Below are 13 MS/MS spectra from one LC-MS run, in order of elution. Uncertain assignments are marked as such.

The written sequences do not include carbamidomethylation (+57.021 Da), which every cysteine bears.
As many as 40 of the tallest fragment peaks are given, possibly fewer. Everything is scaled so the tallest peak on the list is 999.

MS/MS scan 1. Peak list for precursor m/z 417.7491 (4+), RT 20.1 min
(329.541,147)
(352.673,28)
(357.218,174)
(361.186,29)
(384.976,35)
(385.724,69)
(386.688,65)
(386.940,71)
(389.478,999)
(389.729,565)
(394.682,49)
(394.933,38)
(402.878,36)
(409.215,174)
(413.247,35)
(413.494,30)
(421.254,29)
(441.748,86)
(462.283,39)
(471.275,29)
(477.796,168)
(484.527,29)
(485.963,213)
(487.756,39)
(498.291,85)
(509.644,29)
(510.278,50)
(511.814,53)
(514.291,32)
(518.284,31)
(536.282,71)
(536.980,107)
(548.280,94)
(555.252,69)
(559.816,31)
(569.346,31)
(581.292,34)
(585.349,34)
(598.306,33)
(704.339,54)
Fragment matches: precursor-H2O++++ at 413.247, precursor-NH3++++ at 413.494, b(8)++ at 441.748, y(9)++ at 477.796, b(9)++ at 498.291, y(5)-NH3 at 585.349, b(5)-NH3 at 598.306
Match: RRSSQVPALAGRTRL
Certainty: tentative, 60%

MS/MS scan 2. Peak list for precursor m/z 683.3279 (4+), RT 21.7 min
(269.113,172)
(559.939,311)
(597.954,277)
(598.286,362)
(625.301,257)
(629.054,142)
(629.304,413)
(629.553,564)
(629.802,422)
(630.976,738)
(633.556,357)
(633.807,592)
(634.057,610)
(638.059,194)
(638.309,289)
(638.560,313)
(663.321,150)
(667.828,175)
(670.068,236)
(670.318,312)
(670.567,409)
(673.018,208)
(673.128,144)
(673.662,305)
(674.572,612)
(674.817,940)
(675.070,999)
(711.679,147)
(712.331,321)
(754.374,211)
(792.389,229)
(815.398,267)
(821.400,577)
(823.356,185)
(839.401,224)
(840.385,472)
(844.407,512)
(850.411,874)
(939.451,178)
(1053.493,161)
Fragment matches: y(2) at 269.113, b(14)+++ at 559.939, b(15)+++ at 597.954, y(5) at 598.286, b(16)+++ at 630.976, b(17)+++ at 673.662, b(18)+++ at 711.679, y(6) at 712.331, b(19)+++ at 754.374, b(20)+++ at 792.389, b(21)+++ at 821.400, y(7)-NH3 at 823.356, b(14)++ at 839.401, y(7) at 840.385, b(22)+++ at 850.411, y(8) at 939.451, y(9) at 1053.493
Match: RGRMSTKEVDEQM(+15.99)LNVQNKNSSY
Certainty: tentative, 50%
Close rivals: RGRM(+15.99)STKEVDEQMLNVQNKNSSY - tentative, 40%

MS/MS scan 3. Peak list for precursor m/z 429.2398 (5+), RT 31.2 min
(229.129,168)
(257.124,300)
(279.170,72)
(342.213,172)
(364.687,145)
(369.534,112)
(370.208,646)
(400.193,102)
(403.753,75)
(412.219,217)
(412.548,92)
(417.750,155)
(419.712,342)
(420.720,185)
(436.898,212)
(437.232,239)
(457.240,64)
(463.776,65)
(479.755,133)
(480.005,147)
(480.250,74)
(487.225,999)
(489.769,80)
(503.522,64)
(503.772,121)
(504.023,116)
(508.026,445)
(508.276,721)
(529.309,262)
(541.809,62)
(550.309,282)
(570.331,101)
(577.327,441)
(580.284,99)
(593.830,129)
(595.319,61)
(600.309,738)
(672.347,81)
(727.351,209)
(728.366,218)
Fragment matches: b(7)++ at 417.750, y(11)+++ at 436.898, y(11)+++ 13C at 437.232, b(10)++ at 595.319
Match: IIRSINHPEEVQETVHKL
Certainty: tentative, 60%

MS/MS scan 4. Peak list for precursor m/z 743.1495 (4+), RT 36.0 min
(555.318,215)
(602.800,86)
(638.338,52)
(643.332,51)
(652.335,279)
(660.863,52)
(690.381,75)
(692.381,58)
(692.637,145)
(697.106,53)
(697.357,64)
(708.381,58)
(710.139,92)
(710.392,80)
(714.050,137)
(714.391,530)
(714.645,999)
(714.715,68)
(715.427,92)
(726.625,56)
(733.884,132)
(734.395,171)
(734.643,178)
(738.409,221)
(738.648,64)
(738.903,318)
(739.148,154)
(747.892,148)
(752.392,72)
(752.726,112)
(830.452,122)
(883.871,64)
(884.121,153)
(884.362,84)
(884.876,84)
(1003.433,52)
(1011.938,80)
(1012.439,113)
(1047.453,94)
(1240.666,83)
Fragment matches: b(5) at 643.332, b(12)++ at 690.381, b(18)+++ at 714.050, y(24)++++ at 714.391, y(24)++++ 13C at 714.645, y(6) at 715.427, y(12)++ at 738.409, precursor-H2O++++ at 738.648, b(13)++ at 747.892, b(19)+++ at 752.392, b(19)+++ 13C at 752.726, y(7) at 830.452
Match: DNRTRKTNPKAPDFVRKDDRAVALW
Certainty: tentative, 60%

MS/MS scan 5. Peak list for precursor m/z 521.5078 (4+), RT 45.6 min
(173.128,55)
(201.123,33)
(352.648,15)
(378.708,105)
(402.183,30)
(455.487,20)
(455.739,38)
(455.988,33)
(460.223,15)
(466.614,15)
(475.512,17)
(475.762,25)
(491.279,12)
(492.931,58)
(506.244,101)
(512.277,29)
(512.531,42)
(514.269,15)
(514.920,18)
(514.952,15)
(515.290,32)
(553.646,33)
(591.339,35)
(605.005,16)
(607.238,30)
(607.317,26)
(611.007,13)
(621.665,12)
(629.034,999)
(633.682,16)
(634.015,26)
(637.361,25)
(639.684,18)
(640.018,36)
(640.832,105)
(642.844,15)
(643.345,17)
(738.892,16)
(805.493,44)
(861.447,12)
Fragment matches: b(6)++ at 352.648, b(7)++ at 402.183, y(13)+++ at 492.931, b(5) at 607.238, y(11)++ at 640.832, y(13)++ at 738.892
Match: KM(+15.99)DSEPVGEDLRSTIRAY
Certainty: tentative, 60%

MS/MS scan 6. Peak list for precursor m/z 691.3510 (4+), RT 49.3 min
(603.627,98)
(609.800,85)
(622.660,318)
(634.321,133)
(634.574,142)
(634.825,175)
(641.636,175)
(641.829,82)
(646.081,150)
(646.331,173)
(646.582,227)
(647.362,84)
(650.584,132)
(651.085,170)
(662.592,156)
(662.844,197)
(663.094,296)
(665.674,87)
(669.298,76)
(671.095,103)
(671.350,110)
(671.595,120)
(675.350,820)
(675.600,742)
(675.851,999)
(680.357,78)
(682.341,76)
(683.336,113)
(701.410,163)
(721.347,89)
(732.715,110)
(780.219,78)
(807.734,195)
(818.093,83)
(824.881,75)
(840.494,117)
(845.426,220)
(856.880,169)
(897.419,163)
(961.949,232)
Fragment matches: b(15)+++ at 622.660, y(20)++++ at 634.321, y(20)++++ 13C at 634.574, y(20)++++ 13C2 at 634.825, y(15)+++ at 641.636, y(21)++++ at 662.592, y(21)++++ 13C at 662.844, y(21)++++ 13C2 at 663.094, b(16)+++ at 665.674, precursor-CH4SO++++ at 675.350, precursor-CH4SO++++ 13C at 675.600, precursor-CH4SO++++ 13C2 at 675.851, y(19)+++ at 807.734, b(20)+++ at 818.093, y(13)-CH4SO++ at 824.881, b(7) at 840.494, y(20)+++ at 845.426, y(13)++ at 856.880, y(7) at 897.419, y(15)++ at 961.949
Match: DLLNKQKPIWM(+15.99)RNPDEVTKEEY
Certainty: good, 90%

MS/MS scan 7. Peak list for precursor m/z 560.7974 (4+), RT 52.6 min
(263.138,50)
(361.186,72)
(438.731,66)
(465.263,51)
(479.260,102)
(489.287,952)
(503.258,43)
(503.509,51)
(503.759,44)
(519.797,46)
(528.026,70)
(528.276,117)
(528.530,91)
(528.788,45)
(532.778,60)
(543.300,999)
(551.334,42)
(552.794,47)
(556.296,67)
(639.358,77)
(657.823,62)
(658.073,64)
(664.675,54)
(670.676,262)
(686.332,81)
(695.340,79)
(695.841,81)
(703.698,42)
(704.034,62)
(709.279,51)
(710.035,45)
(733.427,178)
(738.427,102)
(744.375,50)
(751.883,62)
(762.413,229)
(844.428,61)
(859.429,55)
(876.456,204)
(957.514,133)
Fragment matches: precursor-H2O++++ at 556.296, y(5) at 639.358, b(17)+++ at 670.676, b(12)++ at 695.340, b(12)++ 13C at 695.841, b(18)+++ at 703.698, b(18)+++ 13C at 704.034, y(6) at 738.427, b(13)++ at 751.883
Match: ERERDFTPVTASIVDRHVL
Certainty: good, 90%

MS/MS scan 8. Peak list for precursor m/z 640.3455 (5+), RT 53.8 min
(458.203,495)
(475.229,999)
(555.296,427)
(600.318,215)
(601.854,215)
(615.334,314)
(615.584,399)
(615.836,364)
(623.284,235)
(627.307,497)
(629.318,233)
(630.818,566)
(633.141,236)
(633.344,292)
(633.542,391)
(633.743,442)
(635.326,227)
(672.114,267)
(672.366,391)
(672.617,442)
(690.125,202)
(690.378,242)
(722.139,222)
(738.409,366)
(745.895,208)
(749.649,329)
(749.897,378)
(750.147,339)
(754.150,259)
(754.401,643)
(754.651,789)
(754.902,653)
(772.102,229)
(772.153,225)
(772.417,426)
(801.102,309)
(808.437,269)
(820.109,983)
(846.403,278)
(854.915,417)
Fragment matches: y(10)++ at 601.854, b(7) at 627.307, y(19)+++ at 738.409, y(21)+++ at 801.102, y(22)+++ at 820.109
Match: IAEQAGGLGSTGQERVLDVNPEKVHQRVPL
Certainty: tentative, 60%

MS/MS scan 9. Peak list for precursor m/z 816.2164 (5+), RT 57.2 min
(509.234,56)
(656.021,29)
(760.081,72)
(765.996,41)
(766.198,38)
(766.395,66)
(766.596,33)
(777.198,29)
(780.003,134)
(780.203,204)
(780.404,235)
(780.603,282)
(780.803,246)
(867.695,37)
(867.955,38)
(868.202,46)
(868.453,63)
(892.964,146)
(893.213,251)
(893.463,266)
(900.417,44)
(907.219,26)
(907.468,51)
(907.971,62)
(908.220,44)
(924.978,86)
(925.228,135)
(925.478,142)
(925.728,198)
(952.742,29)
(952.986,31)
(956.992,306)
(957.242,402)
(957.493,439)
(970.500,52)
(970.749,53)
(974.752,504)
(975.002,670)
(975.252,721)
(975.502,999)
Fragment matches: y(5) at 509.234, b(18)+++ at 656.021, b(21)+++ at 760.081, b(16)-H2O++ at 868.453, y(18)++ at 900.417, b(17)-H2O++ at 924.978, b(17)-NH3++ at 925.478, b(18)-NH3++ at 975.002, b(18)-NH3++ 13C at 975.502
Match: IRGLVIPAQGTRDDNM(+15.99)IVVNVGAQSTRDGAM(+15.99)KATGAQAY
Certainty: tentative, 60%

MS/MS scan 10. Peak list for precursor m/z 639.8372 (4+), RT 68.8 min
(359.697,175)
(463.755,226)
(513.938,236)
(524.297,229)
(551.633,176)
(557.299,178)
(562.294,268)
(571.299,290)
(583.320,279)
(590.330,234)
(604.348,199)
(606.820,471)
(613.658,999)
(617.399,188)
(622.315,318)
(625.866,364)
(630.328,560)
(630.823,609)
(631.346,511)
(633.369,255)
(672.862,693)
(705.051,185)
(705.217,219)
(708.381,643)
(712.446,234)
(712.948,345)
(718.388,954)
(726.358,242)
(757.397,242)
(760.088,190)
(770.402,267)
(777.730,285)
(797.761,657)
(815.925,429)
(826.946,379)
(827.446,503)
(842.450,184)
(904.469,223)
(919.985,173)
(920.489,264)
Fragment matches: y(6)++ at 359.697, b(9)++ at 463.755, b(16)+++ at 513.938, b(17)+++ at 551.633, b(12)-H2O++ at 562.294, b(12)++ at 571.299, b(13)++ at 606.820, b(18)+++ at 613.658, y(11)++ at 672.862, y(12)++ at 708.381, y(6) at 718.388, b(23)+++ at 797.761, y(15)++ at 815.925, b(17)++ at 826.946, b(17)++ 13C at 827.446, y(7) at 904.469, b(18)++ at 919.985, y(18)-H2O++ at 920.489
Match: RVSIDQAGVGSAAGNRLWPERAVF
Certainty: good, 90%

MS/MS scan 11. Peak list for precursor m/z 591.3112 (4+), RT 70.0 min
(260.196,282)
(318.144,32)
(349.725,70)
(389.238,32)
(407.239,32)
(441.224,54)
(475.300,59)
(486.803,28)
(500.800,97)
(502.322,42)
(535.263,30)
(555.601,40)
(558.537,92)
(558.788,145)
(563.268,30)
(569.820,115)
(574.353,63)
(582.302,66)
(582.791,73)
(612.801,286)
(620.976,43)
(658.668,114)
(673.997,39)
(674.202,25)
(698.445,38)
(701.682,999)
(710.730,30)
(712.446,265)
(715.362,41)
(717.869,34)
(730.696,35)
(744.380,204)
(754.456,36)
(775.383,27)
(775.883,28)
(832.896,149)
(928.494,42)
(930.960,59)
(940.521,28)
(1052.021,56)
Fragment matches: y(2) at 260.196, y(6)++ at 349.725, y(3) at 389.238, y(7)++ at 407.239, b(11)+++ at 441.224, y(4) at 502.322, b(14)+++ at 555.601, b(9)++ at 563.268, y(10)++ at 569.820, b(10)++ at 612.801, b(16)+++ at 620.976, b(17)+++ at 658.668, y(6) at 698.445, b(18)+++ at 701.682, b(12)++ at 717.869, b(19)+++ at 744.380, b(13)++ at 775.383, b(13)++ 13C at 775.883, b(14)++ at 832.896, y(8) at 928.494, b(16)++ at 930.960, b(18)++ at 1052.021
Match: REERINPDDVPLDDPVLEKL
Certainty: firm, 99%

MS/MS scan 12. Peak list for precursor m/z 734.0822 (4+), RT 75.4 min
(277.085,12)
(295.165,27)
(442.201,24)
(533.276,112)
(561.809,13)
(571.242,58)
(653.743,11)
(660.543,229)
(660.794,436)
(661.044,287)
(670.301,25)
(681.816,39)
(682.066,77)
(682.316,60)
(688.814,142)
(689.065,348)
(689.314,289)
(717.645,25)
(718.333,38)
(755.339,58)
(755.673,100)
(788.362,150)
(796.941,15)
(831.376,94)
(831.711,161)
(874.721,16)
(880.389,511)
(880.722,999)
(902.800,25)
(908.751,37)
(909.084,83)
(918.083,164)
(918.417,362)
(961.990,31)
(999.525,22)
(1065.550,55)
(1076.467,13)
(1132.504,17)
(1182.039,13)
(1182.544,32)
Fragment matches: y(2) at 295.165, y(3) at 442.201, y(4) at 571.242, b(20)+++ at 717.645, b(21)+++ at 755.339, b(21)+++ 13C at 755.673, b(22)+++ at 788.362, b(23)+++ at 831.376, b(23)+++ 13C at 831.711, b(24)+++ at 880.389, b(24)+++ 13C at 880.722, b(25)+++ at 918.083, b(17)++ at 918.417, b(21)++ at 1132.504, b(22)++ at 1182.039, b(22)++ 13C at 1182.544
Match: DNNNQRDFHTAVAGAHSGEELVEM(+15.99)LY
Certainty: good, 90%

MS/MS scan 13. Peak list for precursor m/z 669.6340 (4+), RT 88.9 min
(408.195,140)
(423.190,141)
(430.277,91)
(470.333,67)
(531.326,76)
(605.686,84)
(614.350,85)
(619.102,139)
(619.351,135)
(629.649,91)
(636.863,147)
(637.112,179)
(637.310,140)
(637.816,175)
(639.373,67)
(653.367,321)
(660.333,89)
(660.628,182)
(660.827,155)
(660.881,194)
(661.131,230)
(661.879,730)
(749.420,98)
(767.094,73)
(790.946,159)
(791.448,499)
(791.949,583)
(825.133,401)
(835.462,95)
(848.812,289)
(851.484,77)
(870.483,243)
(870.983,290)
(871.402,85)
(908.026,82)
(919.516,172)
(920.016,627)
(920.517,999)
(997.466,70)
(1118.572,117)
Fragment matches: y(4) at 430.277, y(5) at 531.326, b(17)+++ at 605.686, b(18)+++ at 639.373, b(21)+++ at 749.420, b(23)+++ at 825.133, b(24)+++ at 848.812, b(16)++ at 851.484, b(17)++ at 908.026
Match: VGTRQELVVHVVDGVLITTQTARAL
Certainty: good, 90%

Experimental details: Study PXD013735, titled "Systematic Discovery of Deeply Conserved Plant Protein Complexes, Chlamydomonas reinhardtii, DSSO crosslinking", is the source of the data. Material from Chlamydomonas reinhardtii was analysed. Native lysate fractionated on BioSep SEC-s-4000; fractions crosslinked with 0.5 mM DSSO for 1 h, ultrafiltered, reduced/alkylated, digested with trypsin or chymotrypsin, C18 desalted; Orbitrap Fusion Lumos, 135 min data-dependent MS2 (CID) and MS3 (HCD) crosslink method. Conditions of this sample: run type: fraction series; strain: UTEX 90; material: whole-cell native extract; treatment: DSSO crosslinking (0.5 mM, 1 hour); extract: size exclusion chromatography fraction of native extract; fraction: SEC fraction 19. Digestion protease: chymotrypsin. Note that the data were acquired on Orbitrap Fusion Lumos with CID fragmentation.